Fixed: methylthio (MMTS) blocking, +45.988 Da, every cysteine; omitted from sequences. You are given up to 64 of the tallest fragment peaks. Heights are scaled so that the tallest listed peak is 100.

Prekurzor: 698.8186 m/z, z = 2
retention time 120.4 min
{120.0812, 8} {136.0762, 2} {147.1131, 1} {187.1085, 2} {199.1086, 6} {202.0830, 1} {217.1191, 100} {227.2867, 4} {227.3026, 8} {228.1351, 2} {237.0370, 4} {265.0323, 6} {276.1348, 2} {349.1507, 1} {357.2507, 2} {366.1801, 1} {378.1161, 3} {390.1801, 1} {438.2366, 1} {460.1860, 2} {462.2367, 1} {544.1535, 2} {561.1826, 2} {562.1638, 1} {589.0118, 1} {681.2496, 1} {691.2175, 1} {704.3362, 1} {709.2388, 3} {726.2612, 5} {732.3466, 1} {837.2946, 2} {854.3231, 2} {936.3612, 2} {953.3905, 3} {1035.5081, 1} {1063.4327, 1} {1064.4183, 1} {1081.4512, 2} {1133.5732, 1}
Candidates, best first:
- DCLSNFQVAGVPT: 0.99
Mass error: +4.6 ppm; Intensity explained: 83%; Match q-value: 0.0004; Termini: one end was not made by the enzyme; Order not shown by the fragments: D1-C2, S4-F6, A9-G10, P12-T13
Marked peaks:
{120.0812, 8}(imm. F) {136.0762, 2}(unknown) {147.1131, 1}(unknown) {187.1085, 2}(unknown) {199.1086, 6}(y2-H2O) {202.0830, 1}(int SN) {217.1191, 100}(y2) {227.2867, 4}(unknown) {227.3026, 8}(unknown) {228.1351, 2}(int QV) {237.0370, 4}(a2) {265.0323, 6}(b2) {276.1348, 2}(int FQ) {349.1507, 1}(int SNF) {357.2507, 2}(unknown) {366.1801, 1}(unknown) {378.1161, 3}(b3) {390.1801, 1}(int NFQ) {438.2366, 1}(unknown) {460.1860, 2}(unknown) {462.2367, 1}(int LSNF) {544.1535, 2}(unknown) {561.1826, 2}(b5-H2O) {562.1638, 1}(b5-NH3) {589.0118, 1}(unknown) {681.2496, 1}(unknown) {691.2175, 1}(unknown) {704.3362, 1}(unknown) {709.2388, 3}(b6-NH3) {726.2612, 5}(b6) {732.3466, 1}(unknown) {837.2946, 2}(b7-NH3) {854.3231, 2}(b7) {936.3612, 2}(b8-NH3) {953.3905, 3}(b8) {1035.5081, 1}(unknown) {1063.4327, 1}(b10-H2O) {1064.4183, 1}(b10-NH3) {1081.4512, 2}(b10) {1133.5732, 1}(unknown)

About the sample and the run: Sampled organism(s): Arabidopsis thaliana. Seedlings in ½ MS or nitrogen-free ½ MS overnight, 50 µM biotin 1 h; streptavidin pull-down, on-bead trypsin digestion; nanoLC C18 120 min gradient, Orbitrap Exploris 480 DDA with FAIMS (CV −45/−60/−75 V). Sample conditions: strain: Col-0; material: seedlings, 7-day-old; extract: streptavidin pull-down of biotinylated proteins, on-bead trypsin digest. Cleavage enzyme: trypsin. Instrument used: Orbitrap Exploris 480. Fragmentation used: HCD.